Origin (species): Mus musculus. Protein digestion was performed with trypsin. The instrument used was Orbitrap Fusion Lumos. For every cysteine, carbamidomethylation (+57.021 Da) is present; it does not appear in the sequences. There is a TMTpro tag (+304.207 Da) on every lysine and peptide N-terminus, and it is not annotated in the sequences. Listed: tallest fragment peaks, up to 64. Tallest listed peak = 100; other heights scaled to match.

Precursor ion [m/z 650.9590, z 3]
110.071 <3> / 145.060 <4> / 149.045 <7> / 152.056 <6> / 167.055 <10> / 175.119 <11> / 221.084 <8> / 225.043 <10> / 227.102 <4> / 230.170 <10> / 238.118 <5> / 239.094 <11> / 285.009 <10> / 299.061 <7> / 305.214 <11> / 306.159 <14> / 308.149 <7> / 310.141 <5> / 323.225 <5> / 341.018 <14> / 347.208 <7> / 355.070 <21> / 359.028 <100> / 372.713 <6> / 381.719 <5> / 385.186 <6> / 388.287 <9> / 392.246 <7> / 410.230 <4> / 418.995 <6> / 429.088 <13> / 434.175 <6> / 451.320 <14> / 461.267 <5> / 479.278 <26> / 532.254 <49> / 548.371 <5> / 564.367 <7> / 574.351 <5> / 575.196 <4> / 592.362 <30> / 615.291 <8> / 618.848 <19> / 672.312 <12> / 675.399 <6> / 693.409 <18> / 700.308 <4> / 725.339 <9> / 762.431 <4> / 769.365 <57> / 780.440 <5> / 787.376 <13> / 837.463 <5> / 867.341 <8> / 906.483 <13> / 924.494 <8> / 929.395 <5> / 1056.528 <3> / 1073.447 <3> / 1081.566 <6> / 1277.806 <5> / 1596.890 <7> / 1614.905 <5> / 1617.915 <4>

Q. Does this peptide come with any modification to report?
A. Yes. On the peptide: phosphorylation on T11.

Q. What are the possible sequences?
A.
- SSITSGSCPGT(ph)PEMR: secure

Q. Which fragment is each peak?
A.
769.365: y7-H3PO4+
532.254: y4+
592.362: b3+
479.278: b2+
693.409: b4+
306.159: y2+
906.483: b7-H2O+
672.312: y6-H3PO4+
305.214: cleaved tag
175.119: y1+
867.341: y7+
924.494: b7+
615.291: y5-H3PO4+
308.149: y5-H3PO4++
564.367: a3+
392.246: b1+
434.175: y7++
385.186: y7-H3PO4++
675.399: b4-H2O+
837.463: b6+
780.440: b5+
929.395: y8-H3PO4+
461.267: b2-H2O+
574.351: b3-H2O+
227.102: PE internal
145.060: SG internal
762.431: b5-H2O+
1073.447: y10-H3PO4+

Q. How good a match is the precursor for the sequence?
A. The expected m/z is 650.9589, making the error +0.2 ppm.